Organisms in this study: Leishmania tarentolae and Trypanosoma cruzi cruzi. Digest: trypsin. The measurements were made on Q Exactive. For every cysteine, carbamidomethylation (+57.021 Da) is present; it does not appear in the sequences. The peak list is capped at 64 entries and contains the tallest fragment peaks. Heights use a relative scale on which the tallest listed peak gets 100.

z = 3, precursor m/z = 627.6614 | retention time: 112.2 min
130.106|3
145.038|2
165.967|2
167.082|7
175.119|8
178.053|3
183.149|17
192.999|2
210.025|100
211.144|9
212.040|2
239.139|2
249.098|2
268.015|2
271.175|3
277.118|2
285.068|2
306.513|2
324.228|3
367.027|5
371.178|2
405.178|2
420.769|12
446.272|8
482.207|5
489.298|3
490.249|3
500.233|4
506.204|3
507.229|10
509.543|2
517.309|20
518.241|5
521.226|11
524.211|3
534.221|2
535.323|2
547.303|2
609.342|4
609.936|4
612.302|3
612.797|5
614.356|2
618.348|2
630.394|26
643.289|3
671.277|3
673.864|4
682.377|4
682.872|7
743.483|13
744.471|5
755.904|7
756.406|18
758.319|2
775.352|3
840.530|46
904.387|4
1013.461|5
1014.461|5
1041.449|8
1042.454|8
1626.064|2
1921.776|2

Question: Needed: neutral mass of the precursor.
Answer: A neutral mass of 1879.962 Da follows from (m/z − 1.00728) × 3.

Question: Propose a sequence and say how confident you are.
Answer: (-17.03)-QMKFEQEHPLLASALR, near certain

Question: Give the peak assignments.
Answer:
y1	175.12
PL-CO internal	183.15
PL internal	211.14
y2-NH3	271.18
FE internal	277.12
PLL internal	324.23
b3	371.18
FEQ internal	405.18
y8^2+	420.77
y4	446.27
y9^2+	489.30
a4	490.25
b4-H2O	500.23
y5	517.31
b4	518.24
b8^2+	521.23
EQEH internal	524.21
FEQE internal	534.22
y11-NH3^2+	609.34
y6	630.39
y12^2+	682.38
y7	743.48
y13^2+	755.90
b6-NH3	758.32
b6	775.35
y8	840.53
b7	904.39
b8	1041.45
b8 isotope	1042.45

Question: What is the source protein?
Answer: Uncharacterized protein (C3747_87g53, A0A2V2WLL9, Trypanosoma cruzi), residues 129 to 144 (other genes whose proteins hold it: 2).

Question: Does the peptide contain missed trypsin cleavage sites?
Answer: missed=1; after K3.

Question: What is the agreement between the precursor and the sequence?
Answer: The deviation from the calculated m/z of 627.6611 is +0.5 ppm.

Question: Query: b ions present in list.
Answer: b3, b4, b6, b7 and b8.